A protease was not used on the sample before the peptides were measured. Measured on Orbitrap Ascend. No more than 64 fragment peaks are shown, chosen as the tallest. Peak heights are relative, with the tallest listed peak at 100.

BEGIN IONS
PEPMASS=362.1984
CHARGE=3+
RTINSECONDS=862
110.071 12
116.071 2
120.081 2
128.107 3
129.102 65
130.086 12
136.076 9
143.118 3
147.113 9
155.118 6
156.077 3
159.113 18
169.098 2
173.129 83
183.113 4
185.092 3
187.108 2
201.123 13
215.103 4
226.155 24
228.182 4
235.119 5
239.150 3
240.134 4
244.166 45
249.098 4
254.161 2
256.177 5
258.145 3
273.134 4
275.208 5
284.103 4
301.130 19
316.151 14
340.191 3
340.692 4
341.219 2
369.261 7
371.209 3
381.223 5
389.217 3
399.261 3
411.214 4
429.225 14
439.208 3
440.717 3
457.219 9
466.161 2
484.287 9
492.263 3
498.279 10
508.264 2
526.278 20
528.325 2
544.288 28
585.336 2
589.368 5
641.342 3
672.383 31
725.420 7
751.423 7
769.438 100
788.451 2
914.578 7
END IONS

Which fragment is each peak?
147.113 -> y1, 244.166 -> y2, 381.223 -> y3, 544.288 -> y4, 672.383 -> y5, 769.438 -> y6, 201.123 -> b2, 316.151 -> b3, 129.102 -> y1-H2O, 130.086 -> y1-NH3, 226.155 -> y2-H2O, 526.278 -> y4-H2O, 183.113 -> b2-H2O, 173.129 -> a2, 187.108 -> internal VD-CO, 215.103 -> internal VD, 235.119 -> internal HP, 273.134 -> internal YH-CO, 301.130 -> internal YH, 389.217 -> internal PKY, 429.225 -> internal KYH, 110.071 -> immonium H, 136.076 -> immonium Y

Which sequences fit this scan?
TVDPKYHPK
Conf.: 0.99

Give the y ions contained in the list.
y1, y2, y3, y4, y5 and y6.

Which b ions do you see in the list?
b2 and b3.